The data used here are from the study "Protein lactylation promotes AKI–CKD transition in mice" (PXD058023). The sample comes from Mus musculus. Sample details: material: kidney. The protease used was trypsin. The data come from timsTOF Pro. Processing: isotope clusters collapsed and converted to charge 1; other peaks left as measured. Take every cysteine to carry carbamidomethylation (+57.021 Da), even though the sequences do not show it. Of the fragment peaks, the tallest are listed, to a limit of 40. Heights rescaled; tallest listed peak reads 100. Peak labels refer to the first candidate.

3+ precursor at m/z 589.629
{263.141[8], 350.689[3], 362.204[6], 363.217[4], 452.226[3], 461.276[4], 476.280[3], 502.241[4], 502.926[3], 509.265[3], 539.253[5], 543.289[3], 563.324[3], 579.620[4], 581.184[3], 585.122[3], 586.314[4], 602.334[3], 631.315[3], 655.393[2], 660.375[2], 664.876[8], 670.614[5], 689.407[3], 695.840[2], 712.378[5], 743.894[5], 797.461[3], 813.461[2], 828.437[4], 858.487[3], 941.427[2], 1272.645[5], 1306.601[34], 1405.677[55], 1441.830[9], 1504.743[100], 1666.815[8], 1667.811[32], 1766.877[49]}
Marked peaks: 263.141 b2, 362.204 b3, 461.276 b4, 476.280 y3, 539.253 y8(2+), 1306.601 y11, 1405.677 y12, 1504.743 y13, 1667.811 y14, 1766.877 prec
Peptide: VYVVGTAHFSDDSK(hib)R [0.40]; alternatively none of these [0.60]
Measured neutral mass: 1765.865 Da